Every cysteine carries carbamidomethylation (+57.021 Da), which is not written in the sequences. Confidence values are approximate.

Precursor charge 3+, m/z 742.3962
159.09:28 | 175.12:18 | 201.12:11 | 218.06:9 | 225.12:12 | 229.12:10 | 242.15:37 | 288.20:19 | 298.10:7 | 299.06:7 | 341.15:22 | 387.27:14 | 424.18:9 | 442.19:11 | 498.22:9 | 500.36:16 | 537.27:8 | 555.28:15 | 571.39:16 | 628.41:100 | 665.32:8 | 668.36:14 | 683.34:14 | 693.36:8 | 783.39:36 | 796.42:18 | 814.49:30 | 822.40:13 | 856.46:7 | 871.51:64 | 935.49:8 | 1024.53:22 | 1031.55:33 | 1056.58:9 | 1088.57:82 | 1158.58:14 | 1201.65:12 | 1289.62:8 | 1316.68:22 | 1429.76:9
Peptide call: LQPDQTLLDIGCGWGALVLR - 0.95
Modifications: only the fixed ones
Molecular formula: C99H161N27O29S
Monoisotopic mass: 2224.1674 Da
Intensity explained: 83%
From protein: Class I SAM-dependent methyltransferase (H16_A2803, Q0K7Y9)
Species: Cupriavidus necator
Marked peaks:
imm W	159.09
y1	175.12
internal LD-CO	201.12
internal GC	218.06
b2-NH3	225.12
internal LD	229.12
b2	242.15
y2	288.20
internal QPD	341.15
y3	387.27
internal PDQT	442.19
y4	500.36
internal PDQTL	555.28
y5	571.39
y6	628.41
b6-H2O	665.32
internal PDQTLL	668.36
b6	683.34
b7	796.42
y7	814.49
y8	871.51
y17-NH3++	935.49
b9	1024.53
y9	1031.55
y10	1088.57
y11	1201.65
y12	1316.68
y13	1429.76

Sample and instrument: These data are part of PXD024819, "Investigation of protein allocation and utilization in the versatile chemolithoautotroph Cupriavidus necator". The sample was prepared from Cupriavidus necator H16. The sample: strain: H16 (DSM 428); genome: GCA_000009285.2; material: whole cells; setting: chemostat steady state; medium: minimal medium, ammonium limitation (fructose carbon source); dilution rate: 0.20 per hour. The proteins had been digested by trypsin. Data were collected with HCD fragmentation on Q Exactive HF.